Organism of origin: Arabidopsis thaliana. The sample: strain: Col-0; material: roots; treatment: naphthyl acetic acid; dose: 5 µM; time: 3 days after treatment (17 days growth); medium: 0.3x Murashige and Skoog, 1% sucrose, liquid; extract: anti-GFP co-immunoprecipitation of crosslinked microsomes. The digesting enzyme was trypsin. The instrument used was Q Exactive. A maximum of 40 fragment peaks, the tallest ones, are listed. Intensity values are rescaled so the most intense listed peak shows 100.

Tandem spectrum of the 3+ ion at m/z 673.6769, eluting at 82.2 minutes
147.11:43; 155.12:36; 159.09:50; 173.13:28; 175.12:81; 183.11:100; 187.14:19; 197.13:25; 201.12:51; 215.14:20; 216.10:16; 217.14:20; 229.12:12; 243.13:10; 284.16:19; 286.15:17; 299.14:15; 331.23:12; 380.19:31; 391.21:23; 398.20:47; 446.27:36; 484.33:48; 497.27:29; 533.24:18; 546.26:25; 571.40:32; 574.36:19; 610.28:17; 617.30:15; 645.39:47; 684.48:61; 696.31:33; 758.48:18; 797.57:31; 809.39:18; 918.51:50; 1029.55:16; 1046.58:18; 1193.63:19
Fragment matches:
- 147.11: y1
- 331.23: y3
- 446.27: y4
- 574.36: y5
- 645.39: y6
- 758.48: y7
- 918.51: y8
- 1046.58: y9
- 1193.63: y10
- 183.11: b2
- 284.16: b3
- 398.20: b4
- 497.27: b5
- 1029.55: y9-NH3
- 380.19: b4-H2O
- 155.12: a2
- 201.12: internal-VE-CO
- 216.10: internal-TN
- 229.12: internal-VE
Match: (+26)-VGTNVEEAFQC(cam)IAKDALK (confidence 0.90)
Modifications: an acetaldehyde adduct on the N-terminus and carbamidomethylation on C11; Precursor mass error: -2.7 ppm; Bond coverage: 13 of 17; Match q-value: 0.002; From protein: Ras-related protein RABG3f (RABG3F, Q9LS94); Position in protein: 161-178; Taxon: Arabidopsis thaliana; Observed mass: 2018.009 Da